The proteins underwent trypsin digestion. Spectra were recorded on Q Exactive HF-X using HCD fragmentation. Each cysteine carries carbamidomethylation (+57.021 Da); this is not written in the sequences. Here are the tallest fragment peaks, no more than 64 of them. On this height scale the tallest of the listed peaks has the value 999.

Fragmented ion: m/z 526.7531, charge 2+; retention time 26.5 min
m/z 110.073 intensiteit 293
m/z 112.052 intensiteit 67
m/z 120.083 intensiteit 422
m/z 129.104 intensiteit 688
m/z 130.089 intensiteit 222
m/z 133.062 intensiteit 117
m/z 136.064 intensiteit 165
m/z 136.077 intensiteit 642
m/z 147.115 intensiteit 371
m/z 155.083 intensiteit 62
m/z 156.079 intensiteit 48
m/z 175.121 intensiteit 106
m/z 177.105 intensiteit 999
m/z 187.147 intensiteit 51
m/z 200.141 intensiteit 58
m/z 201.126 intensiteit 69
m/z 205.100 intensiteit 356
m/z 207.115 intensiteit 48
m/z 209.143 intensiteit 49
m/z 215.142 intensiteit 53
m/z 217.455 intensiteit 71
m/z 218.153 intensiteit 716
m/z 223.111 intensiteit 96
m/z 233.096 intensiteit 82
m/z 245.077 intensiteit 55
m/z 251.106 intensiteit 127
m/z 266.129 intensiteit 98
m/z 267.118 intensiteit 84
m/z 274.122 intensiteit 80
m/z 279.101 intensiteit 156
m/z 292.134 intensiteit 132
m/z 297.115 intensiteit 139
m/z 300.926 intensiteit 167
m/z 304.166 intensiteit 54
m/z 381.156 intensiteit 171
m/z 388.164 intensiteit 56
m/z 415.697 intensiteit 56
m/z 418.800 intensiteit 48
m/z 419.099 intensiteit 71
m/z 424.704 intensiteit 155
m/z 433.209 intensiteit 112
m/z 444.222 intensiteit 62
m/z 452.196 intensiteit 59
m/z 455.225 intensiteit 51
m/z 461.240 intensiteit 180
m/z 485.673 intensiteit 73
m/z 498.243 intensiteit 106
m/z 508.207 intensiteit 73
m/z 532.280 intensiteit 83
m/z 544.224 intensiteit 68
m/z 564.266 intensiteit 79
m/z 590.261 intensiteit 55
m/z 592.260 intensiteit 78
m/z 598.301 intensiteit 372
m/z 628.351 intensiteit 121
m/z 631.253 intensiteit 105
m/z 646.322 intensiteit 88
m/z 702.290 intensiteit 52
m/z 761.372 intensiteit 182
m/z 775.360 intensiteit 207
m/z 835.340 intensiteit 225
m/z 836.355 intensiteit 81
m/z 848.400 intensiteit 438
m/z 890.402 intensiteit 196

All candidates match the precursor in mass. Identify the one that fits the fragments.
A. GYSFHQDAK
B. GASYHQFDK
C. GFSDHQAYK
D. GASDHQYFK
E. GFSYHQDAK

E fits best.

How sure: firm, 99%
Peak identities: 110.073 [H immonium], 120.083 [F immonium], 129.104 [y1-18], 130.089 [y1-17], 136.077 [Y immonium], 147.115 [y1], 177.105 [a2], 200.141 [y2-18], 201.126 [y2-17], 205.100 [b2], 218.153 [y2], 223.111 [int SY-28], 233.096 [int SY-18], 251.106 [int SY], 266.129 [int HQ], 274.122 [b3-18], 292.134 [b3], 381.156 [int HQD], 388.164 [int SYH], 415.697 [y7-18^2+], 424.704 [y7^2+], 452.196 [int HQDA], 461.240 [y4], 498.243 [y8^2+], 544.224 [int YHQD], 564.266 [a5], 592.260 [b5], 598.301 [y5], 761.372 [y6], 848.400 [y7]